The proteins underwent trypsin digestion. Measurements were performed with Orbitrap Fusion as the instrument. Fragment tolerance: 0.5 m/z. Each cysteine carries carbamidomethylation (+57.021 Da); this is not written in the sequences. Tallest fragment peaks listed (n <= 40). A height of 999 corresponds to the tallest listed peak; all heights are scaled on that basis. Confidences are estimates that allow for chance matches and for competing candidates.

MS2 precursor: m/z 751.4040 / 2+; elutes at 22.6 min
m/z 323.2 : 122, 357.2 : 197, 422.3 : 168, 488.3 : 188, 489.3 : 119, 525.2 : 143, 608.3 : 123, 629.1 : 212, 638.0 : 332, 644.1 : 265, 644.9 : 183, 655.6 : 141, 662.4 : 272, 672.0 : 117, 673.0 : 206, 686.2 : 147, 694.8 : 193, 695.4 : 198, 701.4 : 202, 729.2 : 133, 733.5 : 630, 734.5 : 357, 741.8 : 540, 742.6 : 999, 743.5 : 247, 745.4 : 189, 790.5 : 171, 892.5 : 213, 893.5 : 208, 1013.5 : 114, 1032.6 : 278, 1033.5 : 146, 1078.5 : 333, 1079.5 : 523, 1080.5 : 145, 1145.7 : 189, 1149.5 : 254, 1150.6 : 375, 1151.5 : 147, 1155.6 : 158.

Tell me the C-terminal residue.
K = lysine.

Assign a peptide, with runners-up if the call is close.
LNELNQKWESLK, 0.99

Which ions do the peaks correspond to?
662.4 -> y5, 790.5 -> y6 +K, 1032.6 -> y8 +NQ, 1145.7 -> y9 +L, 638.0 -> y10 2+ +E, 357.2 -> b3 +LNE, 1155.6 -> b9, 742.6 -> prec-H2O 2+, 1033.5 -> y8 isotope

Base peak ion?
The annotation at m/z 742.6 is prec-H2O 2+, which stands for the whole peptide after loss of water.